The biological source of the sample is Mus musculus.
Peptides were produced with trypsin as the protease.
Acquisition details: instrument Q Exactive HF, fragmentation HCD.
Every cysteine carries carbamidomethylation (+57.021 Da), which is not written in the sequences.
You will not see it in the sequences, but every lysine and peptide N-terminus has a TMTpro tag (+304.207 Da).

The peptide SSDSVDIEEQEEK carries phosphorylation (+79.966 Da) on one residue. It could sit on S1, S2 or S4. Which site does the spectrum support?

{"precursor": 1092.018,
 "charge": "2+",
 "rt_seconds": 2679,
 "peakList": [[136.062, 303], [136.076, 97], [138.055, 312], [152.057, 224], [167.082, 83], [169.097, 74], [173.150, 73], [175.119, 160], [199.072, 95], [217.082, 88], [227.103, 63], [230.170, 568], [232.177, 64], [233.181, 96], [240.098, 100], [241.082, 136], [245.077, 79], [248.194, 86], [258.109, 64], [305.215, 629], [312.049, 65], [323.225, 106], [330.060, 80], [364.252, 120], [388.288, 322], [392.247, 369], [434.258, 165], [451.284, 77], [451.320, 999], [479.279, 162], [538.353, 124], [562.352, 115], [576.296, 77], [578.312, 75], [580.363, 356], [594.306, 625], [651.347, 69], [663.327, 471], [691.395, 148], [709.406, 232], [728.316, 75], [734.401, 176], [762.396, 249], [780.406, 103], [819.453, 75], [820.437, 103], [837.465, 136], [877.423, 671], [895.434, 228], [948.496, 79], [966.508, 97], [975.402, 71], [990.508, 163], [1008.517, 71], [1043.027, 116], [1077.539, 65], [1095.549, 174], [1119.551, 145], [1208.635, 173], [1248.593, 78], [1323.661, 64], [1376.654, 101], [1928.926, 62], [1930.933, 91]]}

Modified at S4: SSDS(+79.97)VDIEEQEEK. The modification must be on S4, not on S2, to fit b2 at 479.279 and b3 at 594.306. S4 fits b1 at 392.247, b2 at 479.279 and b3 at 594.306; the alternative, S1, fails to.

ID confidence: 99%
Fragment ions: 240.10 int EQ-H2O, 258.11 int EQ, 305.22 cleaved tag, 364.25 a1, 392.25 b1, 451.28 a2, 451.32 y1, 479.28 b2, 562.35 y2-H2O, 576.30 b3-H2O, 580.36 y2, 594.31 b3, 663.33 b4-H3PO4, 691.40 y3-H2O, 709.41 y3, 762.40 b5-H3PO4, 819.45 y4-H2O, 820.44 y4-NH3, 837.47 y4, 877.42 b6-H3PO4, 948.50 y5-H2O, 966.51 y5, 975.40 b6, 990.51 b7-H3PO4, 1043.03 precursor-H3PO4²⁺, 1077.54 y6-H2O, 1095.55 y6, 1119.55 b8-H3PO4, 1208.64 y7, 1248.59 b9-H3PO4, 1323.66 y8, 1376.65 b10-H3PO4